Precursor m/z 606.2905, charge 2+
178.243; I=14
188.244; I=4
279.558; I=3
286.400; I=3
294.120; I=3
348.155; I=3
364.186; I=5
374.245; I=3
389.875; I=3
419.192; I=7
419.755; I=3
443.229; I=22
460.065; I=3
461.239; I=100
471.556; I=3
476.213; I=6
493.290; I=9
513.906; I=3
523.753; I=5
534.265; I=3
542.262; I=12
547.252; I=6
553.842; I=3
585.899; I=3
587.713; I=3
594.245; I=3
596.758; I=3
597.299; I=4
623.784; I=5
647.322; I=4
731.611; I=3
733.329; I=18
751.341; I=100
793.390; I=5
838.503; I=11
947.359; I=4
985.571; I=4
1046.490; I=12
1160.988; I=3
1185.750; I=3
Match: SPYAGAGFPPTF (high)
Modifications: none; Chemical formula: C59H78N12O16; Calculated mass: 1210.5659 Da; Species: Homo sapiens; Precursor neutral mass: 1210.566 Da; Order taken from the database: S1-Y3, G7-F8, P10-T11
Peak assignments:
364.186 → y3
461.239 → y4
793.390 → y8
348.155 → b3
419.192 → b4
476.213 → b5
547.252 → b6
751.341 → b8
1046.490 → b11
443.229 → y4-H2O
647.322 → y6-H2O
733.329 → b8-H2O

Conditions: The sample under study is from Homo sapiens. The peptides under study were measured in the absence of a protease digestion step. Dissociation method: CID.